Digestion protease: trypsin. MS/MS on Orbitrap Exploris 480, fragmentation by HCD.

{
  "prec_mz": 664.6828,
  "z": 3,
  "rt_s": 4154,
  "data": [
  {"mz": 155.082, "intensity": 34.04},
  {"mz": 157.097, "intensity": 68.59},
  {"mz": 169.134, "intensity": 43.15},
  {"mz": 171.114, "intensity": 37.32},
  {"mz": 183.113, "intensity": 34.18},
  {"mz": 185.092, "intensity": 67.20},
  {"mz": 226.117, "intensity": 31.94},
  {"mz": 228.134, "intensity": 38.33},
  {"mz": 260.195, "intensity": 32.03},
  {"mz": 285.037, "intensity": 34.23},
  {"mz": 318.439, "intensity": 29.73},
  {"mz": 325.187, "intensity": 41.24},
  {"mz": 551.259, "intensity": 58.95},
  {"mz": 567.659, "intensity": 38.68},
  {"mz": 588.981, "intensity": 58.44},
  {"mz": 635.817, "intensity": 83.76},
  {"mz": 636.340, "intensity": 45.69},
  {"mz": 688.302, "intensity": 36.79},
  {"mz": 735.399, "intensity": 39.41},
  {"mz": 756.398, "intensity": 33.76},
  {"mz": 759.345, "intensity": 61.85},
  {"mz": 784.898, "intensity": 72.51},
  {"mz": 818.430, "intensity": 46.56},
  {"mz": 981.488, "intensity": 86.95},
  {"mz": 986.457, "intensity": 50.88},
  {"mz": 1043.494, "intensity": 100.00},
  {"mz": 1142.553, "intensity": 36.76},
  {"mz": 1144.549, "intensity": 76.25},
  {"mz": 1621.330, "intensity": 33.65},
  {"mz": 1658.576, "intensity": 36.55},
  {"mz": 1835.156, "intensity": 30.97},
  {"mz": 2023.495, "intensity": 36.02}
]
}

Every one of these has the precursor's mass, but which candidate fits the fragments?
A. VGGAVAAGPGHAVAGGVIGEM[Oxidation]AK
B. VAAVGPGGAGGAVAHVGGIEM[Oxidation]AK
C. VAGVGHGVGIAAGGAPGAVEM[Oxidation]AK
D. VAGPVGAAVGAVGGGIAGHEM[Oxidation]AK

Best fit: D

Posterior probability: 0.95
Peak assignments:
171.11	b2+
226.12	int. AGP
228.13	b3+
325.19	b4+
635.82	y14++
688.30	y6+
756.40	y17++
759.35	y7+
784.90	y18++
986.46	y10+
1043.49	y11+
1142.55	y12+